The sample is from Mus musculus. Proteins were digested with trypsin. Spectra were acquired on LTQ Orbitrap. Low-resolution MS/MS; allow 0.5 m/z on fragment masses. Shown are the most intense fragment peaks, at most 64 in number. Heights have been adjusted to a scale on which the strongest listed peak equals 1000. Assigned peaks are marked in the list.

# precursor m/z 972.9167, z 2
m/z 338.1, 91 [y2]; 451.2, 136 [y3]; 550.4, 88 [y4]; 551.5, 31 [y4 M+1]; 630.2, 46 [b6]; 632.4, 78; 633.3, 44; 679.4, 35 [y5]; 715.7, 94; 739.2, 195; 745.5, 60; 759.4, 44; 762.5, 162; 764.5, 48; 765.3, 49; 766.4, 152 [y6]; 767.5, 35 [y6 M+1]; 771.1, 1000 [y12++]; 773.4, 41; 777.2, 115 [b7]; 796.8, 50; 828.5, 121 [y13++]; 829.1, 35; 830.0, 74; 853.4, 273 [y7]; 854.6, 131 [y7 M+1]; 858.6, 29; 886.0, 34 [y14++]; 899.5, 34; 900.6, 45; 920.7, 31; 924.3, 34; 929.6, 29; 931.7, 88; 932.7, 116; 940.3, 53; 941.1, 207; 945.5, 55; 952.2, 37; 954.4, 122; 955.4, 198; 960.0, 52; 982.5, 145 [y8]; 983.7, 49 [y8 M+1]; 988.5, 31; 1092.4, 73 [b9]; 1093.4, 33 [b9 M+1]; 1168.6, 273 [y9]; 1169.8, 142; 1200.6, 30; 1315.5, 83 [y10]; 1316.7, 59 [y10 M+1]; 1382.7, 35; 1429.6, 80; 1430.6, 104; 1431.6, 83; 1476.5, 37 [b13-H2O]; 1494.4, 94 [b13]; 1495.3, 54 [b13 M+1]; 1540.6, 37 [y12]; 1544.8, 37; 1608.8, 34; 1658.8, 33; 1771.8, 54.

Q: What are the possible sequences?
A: SSDDPQM[Oxidation]WESSEVLYR, 0.99

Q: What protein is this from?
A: PDZ domain-containing protein 8 (Pdzd8, B9EJ80), residues 665 to 680.